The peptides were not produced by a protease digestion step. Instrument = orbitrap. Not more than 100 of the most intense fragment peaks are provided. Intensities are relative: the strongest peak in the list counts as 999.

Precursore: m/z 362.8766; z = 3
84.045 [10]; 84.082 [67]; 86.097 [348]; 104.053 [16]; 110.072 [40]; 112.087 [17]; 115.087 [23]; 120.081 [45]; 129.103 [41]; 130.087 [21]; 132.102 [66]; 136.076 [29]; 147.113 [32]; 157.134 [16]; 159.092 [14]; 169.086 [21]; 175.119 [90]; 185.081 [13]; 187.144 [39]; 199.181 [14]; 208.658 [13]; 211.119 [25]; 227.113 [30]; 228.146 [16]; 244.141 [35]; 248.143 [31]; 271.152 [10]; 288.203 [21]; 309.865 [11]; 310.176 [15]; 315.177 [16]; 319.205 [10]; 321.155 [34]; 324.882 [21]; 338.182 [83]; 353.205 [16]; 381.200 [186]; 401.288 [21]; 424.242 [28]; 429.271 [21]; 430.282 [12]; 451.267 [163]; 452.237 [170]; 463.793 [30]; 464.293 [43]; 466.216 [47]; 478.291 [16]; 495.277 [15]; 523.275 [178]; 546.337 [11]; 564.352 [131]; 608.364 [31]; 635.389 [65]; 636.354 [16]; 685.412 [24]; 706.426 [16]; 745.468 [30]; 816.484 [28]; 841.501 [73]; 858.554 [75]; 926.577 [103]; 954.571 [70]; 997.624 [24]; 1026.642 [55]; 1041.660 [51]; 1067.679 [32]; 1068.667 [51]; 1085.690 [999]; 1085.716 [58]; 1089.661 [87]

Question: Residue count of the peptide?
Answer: A total of 9 residues.

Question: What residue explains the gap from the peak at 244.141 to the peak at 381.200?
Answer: The gap comes to 137.059. The residue that fits is histidine (H), residue mass 137.059.

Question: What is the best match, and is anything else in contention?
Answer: SRHAALLYR - confident, 99%

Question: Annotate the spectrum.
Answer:
- y1, 175.12
- y2, 338.18
- y3, 451.27
- y4, 564.35
- y5, 635.39
- y6, 706.43
- b2, 244.14
- b3, 381.20
- b4, 452.24
- b5, 523.28
- b6, 636.35
- y2-17, 321.16
- y4-18, 546.34
- b2-17, 227.11
- a3, 353.21
- a4, 424.24
- a5, 495.28
- a6, 608.36
- imm(L/I), 86.10
- imm(H), 110.07
- imm(R-17), 112.09
- imm(Y), 136.08

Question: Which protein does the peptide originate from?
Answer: Peroxisomal acyl-coenzyme A oxidase 3 (ACOX3, O15254), residues 601 to 609.

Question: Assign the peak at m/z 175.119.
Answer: The peak at m/z 175.119 comes from y1, that is, the last residue (R), charge 1+.

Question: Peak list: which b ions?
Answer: b2, b3, b4, b5 and b6.